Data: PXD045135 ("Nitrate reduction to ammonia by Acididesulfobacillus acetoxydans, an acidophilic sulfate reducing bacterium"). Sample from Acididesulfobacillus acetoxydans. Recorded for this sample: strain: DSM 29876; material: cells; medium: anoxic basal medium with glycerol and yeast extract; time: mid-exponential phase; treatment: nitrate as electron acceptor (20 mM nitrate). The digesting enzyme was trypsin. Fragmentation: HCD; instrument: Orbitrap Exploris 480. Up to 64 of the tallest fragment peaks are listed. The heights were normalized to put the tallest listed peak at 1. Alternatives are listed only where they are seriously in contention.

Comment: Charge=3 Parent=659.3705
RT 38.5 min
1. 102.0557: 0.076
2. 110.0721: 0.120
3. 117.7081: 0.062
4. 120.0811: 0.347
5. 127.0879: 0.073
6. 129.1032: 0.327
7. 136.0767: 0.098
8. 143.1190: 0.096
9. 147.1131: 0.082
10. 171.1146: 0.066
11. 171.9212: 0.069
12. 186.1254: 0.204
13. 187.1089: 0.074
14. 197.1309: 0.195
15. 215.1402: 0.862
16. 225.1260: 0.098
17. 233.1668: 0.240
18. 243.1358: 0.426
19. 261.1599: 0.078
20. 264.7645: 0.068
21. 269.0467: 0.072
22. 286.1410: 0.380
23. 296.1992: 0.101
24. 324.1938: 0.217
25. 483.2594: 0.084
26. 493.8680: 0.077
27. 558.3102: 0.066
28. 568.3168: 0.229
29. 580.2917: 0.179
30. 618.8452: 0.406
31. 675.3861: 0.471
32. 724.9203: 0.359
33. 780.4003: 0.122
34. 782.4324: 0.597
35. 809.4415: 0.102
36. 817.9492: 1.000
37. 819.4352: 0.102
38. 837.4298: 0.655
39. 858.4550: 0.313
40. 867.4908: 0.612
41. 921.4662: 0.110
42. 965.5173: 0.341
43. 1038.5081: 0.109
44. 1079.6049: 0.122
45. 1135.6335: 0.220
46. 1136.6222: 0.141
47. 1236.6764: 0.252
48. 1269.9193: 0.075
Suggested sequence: EIVADVLTGLKGSLGNYAR
Reliability: near certain, 99%
Next best: none close
PTMs: none
Molecular formula: C87H146N24O28
Calculated mass: 1975.0738 Da
Mass error: +8.0 ppm
Species: Acididesulfobacillus acetoxydans
Measured neutral mass: 1975.090 Da
Stretches of unproven order: E1-I2, G9-L10, S13-L14, G15-R19
Identified fragments:
1. 102.0557: 0.076 <a1>
2. 110.0721: 0.120 <none>
3. 117.7081: 0.062 <none>
4. 120.0811: 0.347 <none>
5. 127.0879: 0.073 <none>
6. 129.1032: 0.327 <none>
7. 136.0767: 0.098 <imm Y>
8. 143.1190: 0.096 <internal-VA-CO>
9. 147.1131: 0.082 <none>
10. 171.1146: 0.066 <internal-VA>
11. 171.9212: 0.069 <none>
12. 186.1254: 0.204 <internal-KG>
13. 187.1089: 0.074 <none>
14. 197.1309: 0.195 <none>
15. 215.1402: 0.862 <a2>
16. 225.1260: 0.098 <b2-H2O>
17. 233.1668: 0.240 <none>
18. 243.1358: 0.426 <b2>
19. 261.1599: 0.078 <none>
20. 264.7645: 0.068 <none>
21. 269.0467: 0.072 <none>
22. 286.1410: 0.380 <internal-VAD>
23. 296.1992: 0.101 <none>
24. 324.1938: 0.217 <b3-H2O>
25. 483.2594: 0.084 <y9++>
26. 493.8680: 0.077 <none>
27. 558.3102: 0.066 <none>
28. 568.3168: 0.229 <y11++>
29. 580.2917: 0.179 <y5>
30. 618.8452: 0.406 <y12++>
31. 675.3861: 0.471 <y13++>
32. 724.9203: 0.359 <y14++>
33. 780.4003: 0.122 <y7>
34. 782.4324: 0.597 <y15++>
35. 809.4415: 0.102 <y16-NH3++>
36. 817.9492: 1.000 <y16++>
37. 819.4352: 0.102 <none>
38. 837.4298: 0.655 <y8>
39. 858.4550: 0.313 <none>
40. 867.4908: 0.612 <y17++>
41. 921.4662: 0.110 <none>
42. 965.5173: 0.341 <y9>
43. 1038.5081: 0.109 <none>
44. 1079.6049: 0.122 <none>
45. 1135.6335: 0.220 <y11>
46. 1136.6222: 0.141 <none>
47. 1236.6764: 0.252 <y12>
48. 1269.9193: 0.075 <none>